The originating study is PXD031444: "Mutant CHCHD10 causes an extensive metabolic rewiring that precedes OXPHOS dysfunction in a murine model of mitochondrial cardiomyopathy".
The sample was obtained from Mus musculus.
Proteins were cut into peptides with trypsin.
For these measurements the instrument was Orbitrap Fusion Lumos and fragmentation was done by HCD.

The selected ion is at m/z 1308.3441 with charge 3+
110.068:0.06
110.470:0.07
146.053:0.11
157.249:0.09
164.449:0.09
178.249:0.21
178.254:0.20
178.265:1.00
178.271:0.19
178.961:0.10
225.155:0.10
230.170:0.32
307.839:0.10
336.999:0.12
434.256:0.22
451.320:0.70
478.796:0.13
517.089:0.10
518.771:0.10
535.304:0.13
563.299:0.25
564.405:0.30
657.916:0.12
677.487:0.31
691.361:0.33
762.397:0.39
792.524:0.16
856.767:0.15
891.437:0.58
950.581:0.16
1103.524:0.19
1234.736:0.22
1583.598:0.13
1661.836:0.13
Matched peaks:
b_1	434.26
y_1	451.32
a_2	535.30
b_2	563.30
y_2	564.41
y_3	677.49
b_3	691.36
b_4	762.40
y_4	792.52
b_5	891.44
y_6	950.58
b_7	1103.52
y_9	1234.74
Putative IDs: {"[TMTpro]-EEQAEPDGTEDADK[TMTpro]SAYLMGLNSADLLK[TMTpro]": "fairly high, 90%"}
PTMs: a TMTpro tag on the N-terminus, a TMTpro tag on K14 and a TMTpro tag on K28
Elemental formula: C150[13C]21H275N35[15N]6O60S
Monoisotopic mass: 3921.9975 Da
Matched intensity: 52%
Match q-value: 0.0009
Protein match: Myosin-6 (Myh6, Q02566)
Measured neutral mass: 3922.010 Da
Residues the ladder does not order: P6-D7, G8-M19, G20-N22, S23-A24